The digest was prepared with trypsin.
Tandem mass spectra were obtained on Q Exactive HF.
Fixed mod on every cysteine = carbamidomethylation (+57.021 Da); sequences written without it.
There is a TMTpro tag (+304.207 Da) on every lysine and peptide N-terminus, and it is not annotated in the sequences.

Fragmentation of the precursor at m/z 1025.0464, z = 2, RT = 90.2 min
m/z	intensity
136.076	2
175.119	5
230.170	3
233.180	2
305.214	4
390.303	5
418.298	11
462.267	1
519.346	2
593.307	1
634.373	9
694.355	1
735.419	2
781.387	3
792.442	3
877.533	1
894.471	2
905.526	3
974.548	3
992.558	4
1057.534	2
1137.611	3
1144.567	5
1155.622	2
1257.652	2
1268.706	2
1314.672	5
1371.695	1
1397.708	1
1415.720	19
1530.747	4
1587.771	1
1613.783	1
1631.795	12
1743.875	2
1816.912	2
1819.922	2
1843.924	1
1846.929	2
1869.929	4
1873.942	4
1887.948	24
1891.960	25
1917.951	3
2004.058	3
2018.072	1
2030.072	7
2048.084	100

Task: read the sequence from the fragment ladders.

Neutral precursor mass: 2048.078 Da, from m/z 1025.0464 at charge 2+.

The y ions, taken from the C-terminus, build up from water plus a proton (19.018):
y1 175.119: +156.101 = R
y? 462.267: +287.148 = maybe M + R; order not shown
y? 593.307: +131.040 = M
y? 694.355: +101.048 = T
y? 781.387: +87.032 = S
y? 894.471: +113.084 = L/I
y? 1057.534: +163.063 = Y
y? 1144.567: +87.033 = S
y? 1257.652: +113.085 = L/I
y? 1314.672: +57.020 = G
y? 1415.720: +101.048 = T
y? 1530.747: +115.027 = D
y? 1631.795: +101.048 = T
Step from the final y ion to the whole peptide (MH+): 417.29 = L/I with the terminal +304.21

The b ions, taken from the N-terminus, build up from a proton (1.007):
b1 418.298: +417.291 = L/I with the terminal +304.21
b2 519.346: +101.048 = T
b3 634.373: +115.027 = D
b4 735.419: +101.046 = T
b5 792.442: +57.023 = G
b6 905.526: +113.084 = L/I
b7 992.558: +87.032 = S
b8 1155.622: +163.064 = Y
b9 1268.706: +113.084 = L/I

Together the steps give LTDTGLSYLSTM(287.148 Da)R, with each open stretch written as its mass. L = Leu or Ile.

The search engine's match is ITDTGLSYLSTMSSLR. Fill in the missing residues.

287.148 Da is SSL, whose residues add up to 287.148.
The whole peptide comes to 2048.078 Da, against 2048.078 measured.

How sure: 99%
Ion assignments: [(136.076, "imm. Y"), (175.119, "y1"), (305.214, "tag ion"), (390.303, "a1"), (418.298, "b1"), (462.267, "y4"), (519.346, "b2"), (593.307, "y5"), (634.373, "b3"), (694.355, "y6"), (735.419, "b4"), (781.387, "y7"), (792.442, "b5"), (877.533, "a6"), (894.471, "y8"), (905.526, "b6"), (974.548, "b7-H2O"), (992.558, "b7"), (1057.534, "y9"), (1137.611, "b8-H2O"), (1144.567, "y10"), (1155.622, "b8"), (1257.652, "y11"), (1268.706, "b9"), (1314.672, "y12"), (1397.708, "y13-H2O"), (1415.720, "y13"), (1530.747, "y14"), (1613.783, "y15-H2O"), (1631.795, "y15"), (1743.875, "b14-H2O")]